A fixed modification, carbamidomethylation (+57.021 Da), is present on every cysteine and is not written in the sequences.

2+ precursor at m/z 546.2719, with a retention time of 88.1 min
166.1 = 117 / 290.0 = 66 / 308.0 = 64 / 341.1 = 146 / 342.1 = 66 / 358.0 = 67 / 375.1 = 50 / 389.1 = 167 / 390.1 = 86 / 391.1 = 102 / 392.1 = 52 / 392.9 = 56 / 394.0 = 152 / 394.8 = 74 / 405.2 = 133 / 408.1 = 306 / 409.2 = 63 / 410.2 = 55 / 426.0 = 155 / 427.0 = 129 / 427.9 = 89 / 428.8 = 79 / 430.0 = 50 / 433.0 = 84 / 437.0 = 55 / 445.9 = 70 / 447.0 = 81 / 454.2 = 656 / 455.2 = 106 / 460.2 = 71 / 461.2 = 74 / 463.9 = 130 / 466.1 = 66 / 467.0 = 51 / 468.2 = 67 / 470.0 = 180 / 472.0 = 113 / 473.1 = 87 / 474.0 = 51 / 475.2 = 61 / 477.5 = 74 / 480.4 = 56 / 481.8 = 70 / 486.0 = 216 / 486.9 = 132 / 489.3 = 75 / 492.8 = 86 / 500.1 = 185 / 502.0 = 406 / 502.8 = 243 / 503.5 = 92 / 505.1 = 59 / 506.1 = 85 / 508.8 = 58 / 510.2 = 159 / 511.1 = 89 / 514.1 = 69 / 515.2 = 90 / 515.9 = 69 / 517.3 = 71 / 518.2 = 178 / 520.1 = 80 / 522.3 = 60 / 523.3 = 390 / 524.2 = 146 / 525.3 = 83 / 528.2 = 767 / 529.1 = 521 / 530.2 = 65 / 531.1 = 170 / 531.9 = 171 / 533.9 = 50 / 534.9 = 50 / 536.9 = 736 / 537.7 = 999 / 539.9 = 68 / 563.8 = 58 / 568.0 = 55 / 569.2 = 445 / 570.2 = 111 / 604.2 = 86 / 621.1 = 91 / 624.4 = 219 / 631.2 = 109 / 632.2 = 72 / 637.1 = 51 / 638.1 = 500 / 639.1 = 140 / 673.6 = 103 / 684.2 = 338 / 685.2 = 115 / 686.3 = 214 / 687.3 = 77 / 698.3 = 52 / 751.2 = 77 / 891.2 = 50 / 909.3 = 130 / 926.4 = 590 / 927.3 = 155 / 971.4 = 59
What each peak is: y1 (166.1), y3 (408.1), y4 (523.3), y5 (638.1), y6 (751.2), b3 (341.1), b4 (454.2), b5 (569.2), b6 (684.2), b8 (926.4), y3-NH3 (391.1), y4-H2O (505.1), y4-NH3 (506.1), y5-NH3 (621.1), b8-NH3 (909.3), parent-H2O²⁺ (536.9), y3 M+1 (409.2), b4 M+1 (455.2), y4 M+1 (524.2), b5 M+1 (570.2), y5 M+1 (639.1), b6 M+1 (685.2), b8 M+1 (927.3)
Rank 1: INLLDDNQF, 0.95
Chemical formula: C48H74N12O17
Monoisotopic mass: 1090.5295 Da
Precursor error: -0.2 ppm
Intensity explained: 37%
Cleavages seen: 5 of 8
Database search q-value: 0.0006
Precursor neutral mass: 1090.529 Da
Cleavage: one end was not made by the enzyme
Order not fixed by the main ion series: I1-L3, N7-Q8

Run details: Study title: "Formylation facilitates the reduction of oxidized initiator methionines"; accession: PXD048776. The material is from Escherichia coli. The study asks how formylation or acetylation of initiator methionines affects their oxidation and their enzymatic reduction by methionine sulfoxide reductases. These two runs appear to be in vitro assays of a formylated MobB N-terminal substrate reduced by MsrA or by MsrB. Sample details: method: C18 nanoLC, Orbitrap Fusion Lumos, positive mode, DDA CID. Peptides were generated by digestion with trypsin. The fragments were produced by CID. Fragment m/z values are accurate only to about 0.5.